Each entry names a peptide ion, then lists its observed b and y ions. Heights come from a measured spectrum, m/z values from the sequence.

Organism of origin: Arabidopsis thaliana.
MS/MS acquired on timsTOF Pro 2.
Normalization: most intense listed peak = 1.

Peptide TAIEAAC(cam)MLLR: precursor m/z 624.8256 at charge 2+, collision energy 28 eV
```text
#1 692.358: 0.602 = y5
#2 763.395: 0.704 = y6
#3 834.432: 1.000 = y7
#4 963.475: 0.224 = y8
#5 1076.559: 0.643 = y9
```

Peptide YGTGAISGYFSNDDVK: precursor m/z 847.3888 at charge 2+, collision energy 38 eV
```text
#1 361.208: 0.819 = y3
#2 563.282: 0.406 = b6
#3 650.314: 0.481 = b7
#4 677.310: 0.353 = y6
#5 824.378: 0.699 = y7
#6 987.442: 0.631 = y8
#7 1044.463: 1.000 = y9
#8 1131.495: 0.556 = y10
#9 1372.638: 0.263 = y13
#10 1530.707: 0.286 = y15
```

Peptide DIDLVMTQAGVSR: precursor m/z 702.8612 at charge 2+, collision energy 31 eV
```text
#1 229.118: 0.824 = b2
#2 262.151: 0.709 = y2
#3 344.145: 0.757 = b3
#4 418.241: 0.588 = y4
#5 457.229: 0.453 = b4
#6 489.278: 0.541 = y5
#7 556.298: 0.662 = b5
#8 617.337: 1.000 = y6
#9 687.338: 0.358 = b6
#10 718.384: 0.648 = y7
#11 788.386: 0.628 = b7
#12 849.425: 0.750 = y8
#13 916.444: 0.453 = b8
#14 948.493: 0.669 = y9
#15 987.482: 0.419 = b9
#16 1061.577: 0.426 = y10
```

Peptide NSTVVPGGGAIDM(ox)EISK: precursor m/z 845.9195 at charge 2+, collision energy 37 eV
```text
#1 303.130: 0.439 = b3
#2 402.198: 0.350 = b4
#3 501.267: 0.363 = b5
#4 623.307: 0.790 = y5
#5 979.477: 0.478 = y9
#6 1093.519: 0.369 = y11
#7 1190.572: 1.000 = y12
#8 1289.641: 0.344 = y13
```

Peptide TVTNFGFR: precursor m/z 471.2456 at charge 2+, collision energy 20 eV
```text
#1 302.171: 0.184 = b3
#2 379.209: 0.553 = y3
#3 526.277: 0.902 = y4
#4 640.320: 0.590 = y5
#5 741.368: 1.000 = y6
#6 840.436: 0.295 = y7
```

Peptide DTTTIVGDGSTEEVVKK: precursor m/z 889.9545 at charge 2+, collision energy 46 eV
```text
#1 374.276: 0.671 = y3
#2 419.177: 1.000 = b4
#3 532.261: 0.329 = b5
#4 602.387: 0.744 = y5
#5 976.531: 0.945 = y9
#6 1091.558: 0.665 = y10
#7 1148.579: 0.713 = y11
#8 1247.648: 0.256 = y12
#9 1360.732: 0.542 = y13
#10 1504.701: 0.342 = b15
```

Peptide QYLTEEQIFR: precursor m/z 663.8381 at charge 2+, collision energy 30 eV
```text
#1 435.271: 0.442 = y3
#2 506.261: 1.000 = b4
#3 563.330: 0.508 = y4
#4 692.373: 0.458 = y5
#5 922.463: 0.367 = y7
#6 1035.547: 0.992 = y8
```

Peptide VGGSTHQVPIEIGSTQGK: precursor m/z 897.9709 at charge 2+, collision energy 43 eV
```text
#1 577.294: 0.435 = y6
#2 667.316: 0.176 = b7
#3 690.378: 0.809 = y7
#4 766.384: 1.000 = b8
#5 819.421: 0.397 = y8
#6 1029.557: 0.420 = y10
#7 1105.564: 0.405 = b11
#8 1128.626: 0.153 = y11
#9 1218.648: 0.336 = b12
#10 1256.684: 0.168 = y12
```